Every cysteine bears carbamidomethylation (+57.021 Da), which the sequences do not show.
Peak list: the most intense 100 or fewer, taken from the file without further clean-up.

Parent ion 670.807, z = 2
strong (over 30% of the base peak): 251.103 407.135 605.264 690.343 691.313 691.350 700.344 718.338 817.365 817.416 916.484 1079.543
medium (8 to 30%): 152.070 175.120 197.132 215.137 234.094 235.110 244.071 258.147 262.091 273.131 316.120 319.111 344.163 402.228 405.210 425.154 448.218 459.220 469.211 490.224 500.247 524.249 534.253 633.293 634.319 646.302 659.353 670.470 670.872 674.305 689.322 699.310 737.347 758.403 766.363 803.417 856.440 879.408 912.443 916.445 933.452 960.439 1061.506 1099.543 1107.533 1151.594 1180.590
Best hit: CTYVVLDEADR
Estimated confidence: firm
Matched intensity: 40%
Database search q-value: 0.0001
Species: Homo sapiens
Neutral mass: 1339.599 Da
Fragment assignments: 175.120 y1, 490.224 y4, 605.264 y5, 718.338 y6, 817.416 y7, 916.484 y8, 1079.543 y9, 1180.590 y10, 262.091 b2, 425.154 b3, 344.163 y3-17, 700.344 y6-18, 1061.506 y9-18, 244.071 b2-18, 407.135 b3-18, 234.094 a2

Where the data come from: This sample is of Homo sapiens origin. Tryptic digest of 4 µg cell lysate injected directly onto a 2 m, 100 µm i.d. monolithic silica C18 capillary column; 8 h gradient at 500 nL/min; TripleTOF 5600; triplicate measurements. The sample: strain: induced pluripotent stem cell line 606A1, passage 46; material: cell lysate. The peptides come from proteins digested with trypsin. Instrument: TripleTOF 5600.